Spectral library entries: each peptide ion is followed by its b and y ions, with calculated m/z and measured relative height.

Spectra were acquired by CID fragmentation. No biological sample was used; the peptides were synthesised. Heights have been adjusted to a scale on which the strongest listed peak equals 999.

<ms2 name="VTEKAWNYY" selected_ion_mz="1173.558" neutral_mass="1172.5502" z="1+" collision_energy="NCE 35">
<mz>330.166 345.145 458.261 459.187 529.298 645.267 715.377 716.304 829.420 844.399 973.441 992.484 1074.489</mz>
<intensity>3 3 107 11 278 43 498 16 327 220 160 999 27</intensity>
<ann>"b3" "y2" "b4" "y3" "b5" "y4" "b6" "y5" "b7" "y6" "y7" "b8" "y8"</ann>
</ms2>

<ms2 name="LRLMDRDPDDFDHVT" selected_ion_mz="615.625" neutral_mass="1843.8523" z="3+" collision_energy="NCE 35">
<mz>192.142 219.134 236.114 270.192 315.176 356.193 367.161 383.277 393.226 450.740 471.220 473.201 499.266 514.317 556.779 614.293 618.288 629.344 666.279 687.827 731.799 733.315 745.341 785.445 788.341 813.870 848.342 863.404 866.391 900.472 945.395 997.525 1060.422 1112.552 1216.523 1227.579</mz>
<intensity>1 18 4 13 5 21 10 18 20 422 21 20 95 57 416 3 2 70 11 20 26 47 560 23 26 999 8 448 12 27 80 46 5 25 1 2</intensity>
<ann>"b3++" "y2" "y4++" "b2" "b5++" "y3" "y6++" "b3" "b6++" "b7++" "y4" "y8++" "b8++" "b4" "b9++" "b10++" "y5" "b5" "y11++" "b11++" "y12++" "y6" "b12++" "b6" "y13++" "b13++" "y7" "b14++" "y14++" "b7" "y8" "b8" "y9" "b9" "y10" "b10"</ann>
</ms2>

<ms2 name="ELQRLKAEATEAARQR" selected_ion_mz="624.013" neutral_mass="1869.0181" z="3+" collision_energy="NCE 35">
<mz>175.119 230.143 243.134 264.150 265.662 301.180 303.178 365.701 371.193 416.225 420.259 451.744 459.279 484.780 516.265 520.298 527.294 530.316 551.784 570.822 601.353 615.831 640.378 672.373 706.381 730.395 750.424 768.473 784.431 814.453 831.443 839.510 848.460 870.995 902.480 968.552 1031.523 1039.589 1140.637 1269.680 1340.717</mz>
<intensity>22 17 324 10 68 424 147 59 80 73 50 999 47 144 92 108 192 137 371 166 480 438 182 550 33 113 213 133 566 263 157 243 772 100 24 426 3 51 14 93 6</intensity>
<ann>"y1" "y3++" "b2" "b4++" "y4++" "y5++" "y2" "y6++" "b3" "y7++" "b7++" "y8++" "y3" "b8++" "y9++" "b9++" "b4" "y4" "y10++" "b10++" "y5" "y11++" "b5" "y12++" "b13++" "y6" "y13++" "b6" "b14++" "y14++" "y7" "b7" "b15++" "y15++" "y8" "b8" "y9" "b9" "b10" "b11" "b12"</ann>
</ms2>

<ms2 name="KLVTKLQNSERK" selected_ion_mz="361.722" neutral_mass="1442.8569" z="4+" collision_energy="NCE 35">
<mz>144.757 147.113 152.111 171.131 173.768 190.804 211.782 221.655 228.499 242.186 254.468 260.148 271.185 285.702 292.163 303.214 309.199 317.169 334.861 338.210 341.255 342.244 368.544 381.199 381.224 401.567 406.274 432.257 437.741 439.261 442.302 463.295 501.788 519.289 552.312 570.397 571.332 601.846 633.331 658.388 683.481 761.390 874.474</mz>
<intensity>1 14 127 2 3 1 8 1 1 28 1 35 1 9 188 44 16 38 27 5 28 27 40 95 95 642 11 38 243 999 50 14 74 27 719 16 26 115 25 1 3 5 2</intensity>
<ann>"y3+++" "y1" "y2++" "b3++" "y4+++" "b5+++" "y5+++" "b4++" "b6+++" "b2" "y6+++" "y4++" "b7+++" "b5++" "y7+++" "y2" "b8+++" "y5++" "y8+++" "b9+++" "b3" "b6++" "y9+++" "y6++" "b10+++" "y10+++" "b7++" "y3" "y7++" "y11+++" "b4" "b8++" "y8++" "y4" "y9++" "b5" "b10++" "y10++" "y5" "y11++" "b6" "y6" "y7"</ann>
</ms2>

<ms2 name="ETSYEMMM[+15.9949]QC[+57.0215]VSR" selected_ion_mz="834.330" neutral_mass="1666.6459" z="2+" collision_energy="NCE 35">
<mz>262.151 318.130 361.219 464.196 481.193 521.250 529.716 594.237 610.235 649.309 675.769 719.285 741.276 769.809 796.344 872.316 927.385 1019.352 1058.425 1147.410 1187.468 1307.441 1350.531 1406.510 1437.563 1493.542 1538.611</mz>
<intensity>216 13 183 30 23 627 26 73 122 671 113 344 299 63 839 67 953 121 999 160 460 70 79 292 35 162 9</intensity>
<ann>"y2" "b3" "y3" "y7++" "b4" "y4" "y8++" "y9++" "b5" "y5" "y10++" "y11++" "b6" "y12++" "y6" "b7" "y7" "b8" "y8" "b9" "y9" "b10" "y10" "b11" "y11" "b12" "y12"</ann>
</ms2>

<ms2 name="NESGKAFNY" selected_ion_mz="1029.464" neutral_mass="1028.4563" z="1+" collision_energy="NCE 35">
<mz>296.124 331.125 388.146 443.193 514.230 516.241 587.278 642.325 699.346 734.347 786.378 848.390 915.421</mz>
<intensity>14 50 73 13 27 294 683 150 483 999 960 847 112</intensity>
<ann>"y2" "b3" "b4" "y3" "y4" "b5" "b6" "y5" "y6" "b7" "y7" "b8" "y8"</ann>
</ms2>

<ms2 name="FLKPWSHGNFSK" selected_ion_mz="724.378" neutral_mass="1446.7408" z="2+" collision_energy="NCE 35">
<mz>234.145 261.160 345.172 381.213 389.255 477.253 481.728 486.307 495.256 530.254 534.275 552.278 594.301 607.809 651.325 672.387 689.337 759.419 776.369 896.478 953.499 962.448 1059.501 1067.542 1187.596 1214.611 1300.680 1301.643</mz>
<intensity>7 6 1 7 21 1 12 24 13 42 5 49 407 13 59 27 43 21 49 28 9 44 999 14 45 27 11 36</intensity>
<ann>"y2" "b2" "y6++" "y3" "b3" "b8++" "y8++" "b4" "y4" "y9++" "b9++" "y5" "y10++" "b10++" "b11++" "b5" "y6" "b6" "y7" "b7" "b8" "y8" "y9" "b9" "y10" "b10" "y11" "b11"</ann>
</ms2>

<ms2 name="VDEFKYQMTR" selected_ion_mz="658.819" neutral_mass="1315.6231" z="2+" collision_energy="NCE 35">
<mz>215.103 276.167 310.158 344.145 349.668 407.207 413.716 487.250 491.214 535.266 551.771 609.285 619.309 698.329 782.372 826.424 910.430 973.492 1041.471 1102.535 1142.519 1217.562</mz>
<intensity>93 119 7 200 13 121 94 323 157 345 352 397 154 999 138 426 56 286 140 54 54 17</intensity>
<ann>"b2" "y2" "b5++" "b3" "y5++" "y3" "y6++" "y7++" "b4" "y4" "y8++" "y9++" "b5" "y5" "b6" "y6" "b7" "y7" "b8" "y8" "b9" "y9"</ann>
</ms2>

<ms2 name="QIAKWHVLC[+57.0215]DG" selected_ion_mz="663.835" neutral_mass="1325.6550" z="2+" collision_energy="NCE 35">
<mz>242.150 313.187 314.184 351.097 432.248 441.282 464.181 507.745 543.263 563.249 568.805 626.319 627.361 700.308 764.420 863.489 886.388 976.573 1014.483 1085.520 1136.603 1198.604</mz>
<intensity>103 90 41 686 55 101 999 63 123 614 293 887 479 357 186 406 353 342 157 582 8 22</intensity>
<ann>"b2" "b3" "b5++" "y3" "b7++" "b4" "y4" "y8++" "y9++" "y5" "b9++" "b10++" "b5" "y6" "b6" "b7" "y7" "b8" "y8" "y9" "b9" "y10"</ann>
</ms2>